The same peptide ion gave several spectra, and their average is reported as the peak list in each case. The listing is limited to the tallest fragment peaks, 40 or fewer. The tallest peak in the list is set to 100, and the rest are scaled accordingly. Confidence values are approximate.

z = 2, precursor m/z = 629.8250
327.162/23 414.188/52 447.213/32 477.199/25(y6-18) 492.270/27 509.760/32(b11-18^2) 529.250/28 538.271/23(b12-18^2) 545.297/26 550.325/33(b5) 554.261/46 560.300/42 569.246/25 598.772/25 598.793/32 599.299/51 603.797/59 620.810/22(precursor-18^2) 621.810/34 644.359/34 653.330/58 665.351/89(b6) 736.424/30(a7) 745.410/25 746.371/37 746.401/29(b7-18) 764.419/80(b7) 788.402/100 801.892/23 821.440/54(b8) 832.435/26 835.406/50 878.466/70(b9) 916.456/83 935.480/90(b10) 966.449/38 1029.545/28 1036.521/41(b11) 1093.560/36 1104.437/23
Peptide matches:
#1 HLTVVDVGGGTGF	99%
Modified residues: none
Elemental formula: C56H87N15O18
Monoisotopic mass: 1257.6354 Da
Matched intensity: 37%
Bond coverage: 7 of 12
Residues the ladder does not order: H1-V5, G12-F13

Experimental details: Species: Zea mays. Note that fragmentation was by CID.